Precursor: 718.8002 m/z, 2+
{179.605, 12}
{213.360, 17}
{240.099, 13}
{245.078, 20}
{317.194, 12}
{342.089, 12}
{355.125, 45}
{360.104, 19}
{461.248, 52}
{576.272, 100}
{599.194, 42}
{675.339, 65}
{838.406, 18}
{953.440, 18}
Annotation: 576.272 [y6], 675.339 [y7], 461.248 [y5], 355.125 [b3], 599.194 [b5], 245.078 [internal-DE], 360.104 [internal-DED], 838.406 [y8], 953.440 [y9], 240.099 [b2], 317.194 [y3]
Likeliest peptide: (pyro)-QQDEDYVDGSAAR
Confidence in the match: 99%
Modified residues: cyclisation to pyroglutamate on the N-terminus
Formula: C58H85N17O26
Theoretical neutral mass: 1435.5852 Da
Precursor error: +0.5 ppm
Bond coverage: 8 of 12
Protein match: Ketol-acid reductoisomerase (ilvC, A0ACD4B1R5)
Protein positions: 330-342
Order not fixed by the main ion series: Q1-Q2, G9-S10, A11-R13

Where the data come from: In terms of species, the sample is from Microbacterium sp. Experimental condition: strain: Viu2A. enzyme=trypsin. Spectra were acquired on Q Exactive HF.